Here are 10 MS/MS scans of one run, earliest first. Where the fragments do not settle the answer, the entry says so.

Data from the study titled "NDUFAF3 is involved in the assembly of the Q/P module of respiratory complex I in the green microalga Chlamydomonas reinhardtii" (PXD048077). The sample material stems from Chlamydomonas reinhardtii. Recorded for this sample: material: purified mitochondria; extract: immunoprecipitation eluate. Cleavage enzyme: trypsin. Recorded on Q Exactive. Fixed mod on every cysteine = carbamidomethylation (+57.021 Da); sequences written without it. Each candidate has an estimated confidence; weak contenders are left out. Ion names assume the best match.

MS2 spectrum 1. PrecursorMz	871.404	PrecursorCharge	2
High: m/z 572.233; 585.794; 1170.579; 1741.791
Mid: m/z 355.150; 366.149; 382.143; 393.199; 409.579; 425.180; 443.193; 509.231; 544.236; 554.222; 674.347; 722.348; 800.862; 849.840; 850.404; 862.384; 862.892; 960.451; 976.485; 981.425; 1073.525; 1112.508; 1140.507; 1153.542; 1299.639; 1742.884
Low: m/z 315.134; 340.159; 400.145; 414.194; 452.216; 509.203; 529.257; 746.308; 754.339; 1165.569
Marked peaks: 674.347 -> y6 | 976.485 -> y9 +NTS | 1073.525 -> y10 +P | 1170.579 -> y11 +P | 585.794 -> y11++ | 1299.639 -> y12 +E | 315.134 -> b4 | 443.193 -> b6 +GA | 572.233 -> b7 +E | 981.425 -> b11 | 1153.542 -> y11-NH3 | 425.180 -> b6-H2O | 554.222 -> b7-H2O | 544.236 -> a7 | 862.384 -> p-H2O++ | 862.892 -> p-NH3++
Suggested sequence: AAGDGAEPPNTSAADLER (very likely, 90%)

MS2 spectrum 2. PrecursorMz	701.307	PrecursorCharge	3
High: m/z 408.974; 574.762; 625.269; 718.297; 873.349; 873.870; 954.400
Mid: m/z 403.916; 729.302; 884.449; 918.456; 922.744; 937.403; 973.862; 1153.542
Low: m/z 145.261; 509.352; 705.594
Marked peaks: 954.400 -> y7 | 1153.542 -> y9 +KA | 873.349 -> y14++ | 937.403 -> y15++ +K | 625.269 -> y15+++ | 574.762 -> b10++ | 873.870 -> b15-H2O++
Suggested sequence: DLKDCMADKAPECETYR (very likely, 90%)

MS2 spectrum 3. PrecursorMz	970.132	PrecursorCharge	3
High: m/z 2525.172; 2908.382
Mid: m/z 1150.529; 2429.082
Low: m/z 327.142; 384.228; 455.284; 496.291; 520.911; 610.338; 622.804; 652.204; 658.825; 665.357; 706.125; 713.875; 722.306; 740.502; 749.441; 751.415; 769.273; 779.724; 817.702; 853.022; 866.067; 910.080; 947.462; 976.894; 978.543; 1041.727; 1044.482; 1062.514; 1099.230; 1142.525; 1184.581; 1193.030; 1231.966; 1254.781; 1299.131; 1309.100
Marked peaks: 1150.529 -> y25++ | 2525.172 -> y28 +PGA | 384.228 -> b5 | 751.415 -> b10 | 978.543 -> b13 +AGV | 2908.382 -> p
Suggested sequence: ALGAAPGAAAAGVDEGAGGEEQAGAGEGRTSPR (toss-up, 60%); else another sequence or form (toss-up, 40%)

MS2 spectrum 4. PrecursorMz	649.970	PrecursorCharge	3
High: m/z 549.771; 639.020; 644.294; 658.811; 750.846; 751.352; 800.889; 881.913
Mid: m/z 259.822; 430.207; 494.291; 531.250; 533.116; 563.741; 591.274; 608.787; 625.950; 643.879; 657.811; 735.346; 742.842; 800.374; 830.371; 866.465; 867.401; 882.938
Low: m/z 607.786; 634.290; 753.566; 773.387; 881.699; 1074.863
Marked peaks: 549.771 -> y9++ | 657.811 -> y11++ +TD | 750.846 -> y12++ +W | 800.374 -> y13++ +V | 881.913 -> y14++ +Y | 634.290 -> b5 | 735.346 -> b6 +T | 494.291 -> y4-H2O | 867.401 -> y7-H2O | 430.207 -> b4-H2O | 644.294 -> p-NH3+++ | 751.352 -> y12++ isotope
Suggested sequence: GQYVWTDGRDEEHLSR (very likely, 90%)

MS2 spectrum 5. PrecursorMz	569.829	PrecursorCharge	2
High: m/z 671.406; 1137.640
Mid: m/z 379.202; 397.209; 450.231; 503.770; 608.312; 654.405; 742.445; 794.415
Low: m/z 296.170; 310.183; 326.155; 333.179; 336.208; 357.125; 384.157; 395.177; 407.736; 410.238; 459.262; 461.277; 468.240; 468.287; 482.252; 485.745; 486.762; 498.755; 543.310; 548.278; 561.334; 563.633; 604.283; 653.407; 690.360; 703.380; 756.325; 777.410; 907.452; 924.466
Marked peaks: 333.179 -> y3 +EGK | 461.277 -> y4 +K | 671.406 -> y6 +PL | 336.208 -> y6++ | 742.445 -> y7 +A | 397.209 -> b4 | 468.240 -> b5 +A | 653.407 -> y6-H2O | 379.202 -> b4-H2O | 450.231 -> b5-H2O | 548.278 -> b6-NH3 | 459.262 -> b9-H2O++
Suggested sequence: (pyro)-QLATAPLKEGK (very likely, 90%)

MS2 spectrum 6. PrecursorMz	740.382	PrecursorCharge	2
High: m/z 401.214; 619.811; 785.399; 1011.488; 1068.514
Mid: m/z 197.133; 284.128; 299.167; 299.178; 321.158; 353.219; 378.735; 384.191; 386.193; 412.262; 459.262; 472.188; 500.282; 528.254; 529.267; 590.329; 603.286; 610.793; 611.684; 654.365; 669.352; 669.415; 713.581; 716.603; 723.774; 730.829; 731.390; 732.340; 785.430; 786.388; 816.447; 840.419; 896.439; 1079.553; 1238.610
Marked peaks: 401.214 -> y3 +PER | 500.282 -> y4 +V | 785.399 -> y7 +PGM | 1011.488 -> y9 +PE | 1068.514 -> y10 +G | 1238.610 -> y12 +GL | 619.811 -> y12++ | 669.352 -> y13++ +V | 299.167 -> b4 | 412.262 -> b5 +L | 1079.553 -> b12 | 384.191 -> y3-NH3 | 896.439 -> y8-H2O | 731.390 -> p-H2O++
Suggested sequence: AAVGLGPEPGMVPER (near certain, 99%)

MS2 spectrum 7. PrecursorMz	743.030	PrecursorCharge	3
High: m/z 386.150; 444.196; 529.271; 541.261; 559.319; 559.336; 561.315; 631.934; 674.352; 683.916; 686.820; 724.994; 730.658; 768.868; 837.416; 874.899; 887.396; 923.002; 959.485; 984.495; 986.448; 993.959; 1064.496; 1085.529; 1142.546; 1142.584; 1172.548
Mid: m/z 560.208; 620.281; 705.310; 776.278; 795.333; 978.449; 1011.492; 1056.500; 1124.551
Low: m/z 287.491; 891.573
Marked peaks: 559.319 -> y5 | 674.352 -> y6 +D | 837.416 -> y7 +Y | 984.495 -> y8 +F | 1064.496 -> y20++ | 986.448 -> b10 | 1085.529 -> b11 +V | 1142.546 -> b12 +G | 1124.551 -> b12-H2O | 686.820 -> b14-H2O++ | 874.899 -> b17-NH3++
Suggested sequence: VDSGVREGDAVGTFYDPMIAK (very likely, 90%)

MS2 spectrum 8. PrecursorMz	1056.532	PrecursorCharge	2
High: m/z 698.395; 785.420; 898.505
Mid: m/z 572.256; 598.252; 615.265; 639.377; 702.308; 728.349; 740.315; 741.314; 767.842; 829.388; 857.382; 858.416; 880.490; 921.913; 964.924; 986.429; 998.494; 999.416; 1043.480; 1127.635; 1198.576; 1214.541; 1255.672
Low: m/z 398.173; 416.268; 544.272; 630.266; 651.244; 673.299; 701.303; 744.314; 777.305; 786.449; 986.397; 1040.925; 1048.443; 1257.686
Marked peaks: 416.268 -> y3 +QLR | 698.395 -> y6 +PGQ | 785.420 -> y7 +S | 898.505 -> y8 +L | 1255.672 -> y11 +EEV | 572.256 -> b5 | 701.303 -> b6 +E | 857.382 -> b8 +GV | 986.429 -> b9 +E | 1214.541 -> b11 +EV | 880.490 -> y8-H2O | 740.315 -> b7-H2O | 673.299 -> a6 | 829.388 -> a8
Suggested sequence: ELAEEEGVEEVLSPGQQLR (very likely, 90%)

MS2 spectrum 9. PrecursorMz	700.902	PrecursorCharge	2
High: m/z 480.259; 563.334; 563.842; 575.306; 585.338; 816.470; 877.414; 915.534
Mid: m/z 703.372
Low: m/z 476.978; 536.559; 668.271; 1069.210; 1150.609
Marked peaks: 575.306 -> y5 | 703.372 -> y6 +Q | 816.470 -> y7 +L | 915.534 -> y8 +V | 563.334 -> y10++ +PL | 585.338 -> b6
Suggested sequence: GAFPLVLQASEIR (very likely, 90%)

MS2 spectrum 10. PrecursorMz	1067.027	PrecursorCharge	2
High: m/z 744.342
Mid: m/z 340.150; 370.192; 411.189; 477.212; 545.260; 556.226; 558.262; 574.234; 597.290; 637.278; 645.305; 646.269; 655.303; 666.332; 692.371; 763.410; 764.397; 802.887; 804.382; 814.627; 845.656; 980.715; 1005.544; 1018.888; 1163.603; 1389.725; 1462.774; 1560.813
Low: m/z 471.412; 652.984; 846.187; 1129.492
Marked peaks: 692.371 -> y6 | 763.410 -> y7 +A | 1005.544 -> y9 +EL | 1163.603 -> y11 +SA | 1389.725 -> y13 +PE | 574.234 -> b5 | 744.342 -> b7 +VA | 556.226 -> b5-H2O | 655.303 -> b6-H2O
Suggested sequence: SDLEEVAPESAELAALEFGR (very likely, 90%)